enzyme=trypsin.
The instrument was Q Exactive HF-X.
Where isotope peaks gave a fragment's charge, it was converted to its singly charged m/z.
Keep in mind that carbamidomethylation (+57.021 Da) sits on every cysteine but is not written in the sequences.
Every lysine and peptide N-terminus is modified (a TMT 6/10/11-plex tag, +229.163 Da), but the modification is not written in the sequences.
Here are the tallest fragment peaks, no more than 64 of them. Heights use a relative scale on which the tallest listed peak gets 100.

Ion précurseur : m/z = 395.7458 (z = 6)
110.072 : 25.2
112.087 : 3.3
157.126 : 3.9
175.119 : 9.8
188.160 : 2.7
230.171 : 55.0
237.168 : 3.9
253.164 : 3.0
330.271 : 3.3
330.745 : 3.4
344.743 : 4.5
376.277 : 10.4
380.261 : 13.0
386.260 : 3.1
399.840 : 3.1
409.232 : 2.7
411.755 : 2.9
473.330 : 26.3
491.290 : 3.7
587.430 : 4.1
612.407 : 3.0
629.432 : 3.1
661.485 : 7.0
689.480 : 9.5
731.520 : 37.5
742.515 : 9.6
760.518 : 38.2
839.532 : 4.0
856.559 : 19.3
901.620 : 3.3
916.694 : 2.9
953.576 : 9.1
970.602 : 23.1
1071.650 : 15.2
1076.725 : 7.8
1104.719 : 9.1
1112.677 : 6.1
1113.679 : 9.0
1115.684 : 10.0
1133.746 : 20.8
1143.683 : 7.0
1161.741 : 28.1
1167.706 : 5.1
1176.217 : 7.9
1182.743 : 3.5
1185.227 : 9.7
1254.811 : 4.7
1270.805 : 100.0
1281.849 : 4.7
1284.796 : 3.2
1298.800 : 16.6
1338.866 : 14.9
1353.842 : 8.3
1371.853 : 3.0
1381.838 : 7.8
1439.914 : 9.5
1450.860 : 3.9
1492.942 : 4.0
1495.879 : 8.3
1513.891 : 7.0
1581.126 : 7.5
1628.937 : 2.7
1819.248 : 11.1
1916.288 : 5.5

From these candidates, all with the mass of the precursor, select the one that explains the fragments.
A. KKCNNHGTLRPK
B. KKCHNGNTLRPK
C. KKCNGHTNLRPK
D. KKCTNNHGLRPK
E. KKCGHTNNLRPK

E - KKCGHTNNLRPK. Matched b and y ions per candidate: 7 for A, 7 for B, 9 for C, 7 for D and 13 for E.

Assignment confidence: 99%
Fragment assignments: imm H = 110.072 | imm R-17 = 112.087 | whole tag = 230.171 | y2^2 = 237.168 | y1 = 376.277 | y2 = 473.330 | b1 = 587.430 | y3-17 = 612.407 | y3 = 629.432 | y4 = 742.515 | y5-17 = 839.532 | y5 = 856.559 | a2 = 916.694 | y6-17 = 953.576 | y6 = 970.602 | y7 = 1071.650 | a3 = 1076.725 | b3 = 1104.719 | a4 = 1133.746 | b4 = 1161.741 | parent^2 = 1185.227 | a5 = 1270.805 | b5 = 1298.800 | b6-18 = 1381.838 | b7-18 = 1495.879 | b7 = 1513.891